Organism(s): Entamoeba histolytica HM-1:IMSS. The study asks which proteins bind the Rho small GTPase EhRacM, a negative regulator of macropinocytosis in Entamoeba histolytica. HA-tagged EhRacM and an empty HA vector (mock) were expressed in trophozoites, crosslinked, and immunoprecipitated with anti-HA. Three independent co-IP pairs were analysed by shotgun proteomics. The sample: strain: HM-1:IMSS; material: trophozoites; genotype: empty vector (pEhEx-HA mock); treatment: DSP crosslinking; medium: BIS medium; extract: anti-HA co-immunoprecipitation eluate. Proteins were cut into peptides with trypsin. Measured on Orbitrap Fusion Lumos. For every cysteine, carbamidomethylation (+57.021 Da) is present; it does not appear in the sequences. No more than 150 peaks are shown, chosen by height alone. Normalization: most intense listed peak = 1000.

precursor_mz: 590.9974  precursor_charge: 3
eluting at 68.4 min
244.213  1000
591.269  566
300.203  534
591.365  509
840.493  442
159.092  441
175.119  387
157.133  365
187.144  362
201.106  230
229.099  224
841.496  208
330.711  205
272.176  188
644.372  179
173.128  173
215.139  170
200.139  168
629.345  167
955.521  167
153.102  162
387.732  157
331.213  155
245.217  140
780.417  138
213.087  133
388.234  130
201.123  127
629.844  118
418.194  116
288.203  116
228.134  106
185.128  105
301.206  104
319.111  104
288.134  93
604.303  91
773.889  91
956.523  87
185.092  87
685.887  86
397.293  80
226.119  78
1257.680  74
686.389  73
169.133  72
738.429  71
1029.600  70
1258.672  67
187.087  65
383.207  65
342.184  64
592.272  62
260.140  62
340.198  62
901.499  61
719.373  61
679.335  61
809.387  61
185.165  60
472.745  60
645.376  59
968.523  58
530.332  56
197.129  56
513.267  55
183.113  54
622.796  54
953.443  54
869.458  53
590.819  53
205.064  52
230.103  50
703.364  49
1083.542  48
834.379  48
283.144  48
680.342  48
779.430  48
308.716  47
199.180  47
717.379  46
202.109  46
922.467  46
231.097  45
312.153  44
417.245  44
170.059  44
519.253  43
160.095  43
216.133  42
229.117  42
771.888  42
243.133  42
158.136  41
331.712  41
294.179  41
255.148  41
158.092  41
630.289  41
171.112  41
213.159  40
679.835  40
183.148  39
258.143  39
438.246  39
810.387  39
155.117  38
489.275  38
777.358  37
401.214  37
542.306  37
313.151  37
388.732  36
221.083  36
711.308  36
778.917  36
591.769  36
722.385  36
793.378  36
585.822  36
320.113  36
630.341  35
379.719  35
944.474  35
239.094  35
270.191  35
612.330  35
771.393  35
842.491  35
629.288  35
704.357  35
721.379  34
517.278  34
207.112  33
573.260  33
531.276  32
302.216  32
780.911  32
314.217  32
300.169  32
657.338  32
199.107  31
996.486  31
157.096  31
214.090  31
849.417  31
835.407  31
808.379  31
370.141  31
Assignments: 175.12 y1 +R, 288.20 y2 +L, 417.25 y3 +E, 530.33 y4 +L, 644.37 y5 +N, 840.49 y7 +PV, 955.52 y8 +D, 542.31 y9^2 +K, 585.82 y10^2 +S, 1257.68 y11 +S, 629.35 y11^2, 685.89 y12^2 +I, 215.14 b2 +LT, 401.21 b3 +W, 158.09 y1-NH3, 270.19 y2-H2O, 197.13 b2-H2O, 383.21 b3-H2O, 612.33 b11-H2O^2, 187.14 a2, 312.15 internal DPV, 418.19 internal SSKD, 159.09 W immonium, 160.10 W immonium M+1, 629.84 y11^2 M+1, 630.34 y11^2 M+2, 645.38 y5 M+1, 686.39 y12^2 M+1, 841.50 y7 M+1, 956.52 y8 M+1
Top candidate: LTWISSKDPVNLELR
Match probability: 99%
Mods: none | Elemental formula: C80H131N21O24 | Calculated monoisotopic mass: 1769.9676 Da | Error: +1.6 ppm | Explained intensity: 27% | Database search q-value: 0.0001 | Protein: glutamate--tRNA ligase (EHI_155570, C4LWA8) | Taxon: Entamoeba histolytica | Measured neutral mass: 1769.970 Da | Order not fixed by the main ion series: L1-T2, P9-V10